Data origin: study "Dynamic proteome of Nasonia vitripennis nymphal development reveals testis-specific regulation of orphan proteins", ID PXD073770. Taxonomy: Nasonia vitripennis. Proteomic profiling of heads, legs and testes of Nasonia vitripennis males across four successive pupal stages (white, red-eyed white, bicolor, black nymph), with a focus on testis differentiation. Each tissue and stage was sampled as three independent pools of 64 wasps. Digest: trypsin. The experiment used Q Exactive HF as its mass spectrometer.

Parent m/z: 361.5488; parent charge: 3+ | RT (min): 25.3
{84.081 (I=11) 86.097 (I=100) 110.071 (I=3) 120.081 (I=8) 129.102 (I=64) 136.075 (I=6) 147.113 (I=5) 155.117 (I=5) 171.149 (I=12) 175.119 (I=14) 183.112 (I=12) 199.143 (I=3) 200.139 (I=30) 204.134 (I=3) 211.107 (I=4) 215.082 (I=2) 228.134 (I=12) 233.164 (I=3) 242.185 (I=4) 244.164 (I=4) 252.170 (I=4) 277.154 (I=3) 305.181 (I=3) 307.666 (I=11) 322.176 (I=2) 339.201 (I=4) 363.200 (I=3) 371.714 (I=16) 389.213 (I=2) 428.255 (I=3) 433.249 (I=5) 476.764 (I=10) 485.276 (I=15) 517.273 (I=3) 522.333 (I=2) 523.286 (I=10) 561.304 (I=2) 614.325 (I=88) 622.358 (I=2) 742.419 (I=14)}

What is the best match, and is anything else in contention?
INIKPQVDR (prob. 99%)

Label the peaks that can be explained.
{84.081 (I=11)[Imm-K-NH3] 86.097 (I=100)[Imm-L/I] 110.071 (I=3)[n/a] 120.081 (I=8)[n/a] 129.102 (I=64)[n/a] 136.075 (I=6)[n/a] 147.113 (I=5)[n/a] 155.117 (I=5)[n/a] 171.149 (I=12)[n/a] 175.119 (I=14)[y1] 183.112 (I=12)[n/a] 199.143 (I=3)[n/a] 200.139 (I=30)[a2] 204.134 (I=3)[n/a] 211.107 (I=4)[b2-NH3] 215.082 (I=2)[n/a] 228.134 (I=12)[b2] 233.164 (I=3)[n/a] 242.185 (I=4)[internal IK] 244.164 (I=4)[n/a] 252.170 (I=4)[n/a] 277.154 (I=3)[n/a] 305.181 (I=3)[n/a] 307.666 (I=11)[y5^2+] 322.176 (I=2)[n/a] 339.201 (I=4)[b6-NH3^2+] 363.200 (I=3)[y6-NH3^2+] 371.714 (I=16)[y6^2+] 389.213 (I=2)[y3] 428.255 (I=3)[y7^2+] 433.249 (I=5)[n/a] 476.764 (I=10)[y8-NH3^2+] 485.276 (I=15)[y8^2+] 517.273 (I=3)[y4] 522.333 (I=2)[n/a] 523.286 (I=10)[n/a] 561.304 (I=2)[n/a] 614.325 (I=88)[y5] 622.358 (I=2)[n/a] 742.419 (I=14)[y6]}

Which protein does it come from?
Adenosylhomocysteinase (A0A7M6UV94), residues 320 to 328.